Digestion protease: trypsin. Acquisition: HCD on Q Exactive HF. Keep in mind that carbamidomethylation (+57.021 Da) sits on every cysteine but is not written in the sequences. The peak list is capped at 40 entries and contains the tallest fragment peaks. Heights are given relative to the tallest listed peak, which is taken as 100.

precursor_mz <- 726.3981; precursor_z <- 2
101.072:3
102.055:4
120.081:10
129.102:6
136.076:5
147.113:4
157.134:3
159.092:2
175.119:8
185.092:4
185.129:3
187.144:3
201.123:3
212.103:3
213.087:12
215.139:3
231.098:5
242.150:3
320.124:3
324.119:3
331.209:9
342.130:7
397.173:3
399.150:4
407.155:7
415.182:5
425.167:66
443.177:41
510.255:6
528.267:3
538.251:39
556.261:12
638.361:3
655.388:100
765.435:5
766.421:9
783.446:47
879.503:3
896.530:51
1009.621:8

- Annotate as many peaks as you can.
  imm Q: 101.072
imm E: 102.055
y1: 175.119
a2: 185.092
int. TL-CO: 187.144
int. PN: 212.103
b2: 213.087
int. TL: 215.139
int. TE: 231.098
int. LQ: 242.150
b3-H2O: 324.119
y3: 331.209
b3: 342.130
a4: 415.182
b4-H2O: 425.167
b4: 443.177
a5: 528.267
b5-H2O: 538.251
b5: 556.261
y6-NH3: 638.361
y6: 655.388
y7-NH3: 766.421
y7: 783.446
y8-NH3: 879.503
y8: 896.530
y9: 1009.621

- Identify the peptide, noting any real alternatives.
  [-17.0265]-QTETLLQPNIGVR
Certainty: 99%
Lower-ranked matches: none in contention